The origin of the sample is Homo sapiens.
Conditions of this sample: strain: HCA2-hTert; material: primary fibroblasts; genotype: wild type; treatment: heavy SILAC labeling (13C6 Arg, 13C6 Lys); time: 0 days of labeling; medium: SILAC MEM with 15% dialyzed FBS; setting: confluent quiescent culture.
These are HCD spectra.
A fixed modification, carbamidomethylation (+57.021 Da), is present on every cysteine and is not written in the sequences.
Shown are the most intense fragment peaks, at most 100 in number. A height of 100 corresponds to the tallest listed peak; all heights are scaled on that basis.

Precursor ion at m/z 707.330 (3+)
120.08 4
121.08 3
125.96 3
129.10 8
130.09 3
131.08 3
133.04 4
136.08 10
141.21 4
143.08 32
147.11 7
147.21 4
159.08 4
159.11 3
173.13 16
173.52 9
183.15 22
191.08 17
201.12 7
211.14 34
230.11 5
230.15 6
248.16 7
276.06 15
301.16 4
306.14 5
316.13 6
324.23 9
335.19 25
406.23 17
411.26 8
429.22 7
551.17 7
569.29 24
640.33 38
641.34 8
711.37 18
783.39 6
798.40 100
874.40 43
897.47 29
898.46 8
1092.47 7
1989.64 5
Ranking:
* SMPLISSTCDMVSAAYASTK, probability 99%
Molecular formula: C88H146N22O32S3; Calculated monoisotopic mass: 2118.9636 Da; Explained intensity: 82%; Protein match: Perilipin-3 (PLIN3, O60664); Precursor neutral mass: 2118.968 Da
Explained peaks: y1 (147.11); y2 (248.16); y3 (335.19); y4 (406.23); y5 (569.29); y6 (640.33); y7 (711.37); y8 (798.40); y9 (897.47); b3 (316.13); b4 (429.22); b10 (1092.47); y1-H2O (129.10); y1-NH3 (130.09); y2-H2O (230.15); a2 (191.08); SA-CO internal (131.08); AA internal (143.08); SA internal (159.08); IS-CO internal (173.13); PL-CO internal (183.15); IS internal (201.12); PL internal (211.14); SAA internal (230.11); CD internal (276.06); AAY internal (306.14); PLI internal (324.23); PLIS internal (411.26); immonium C(cam) (133.04); immonium Y (136.08)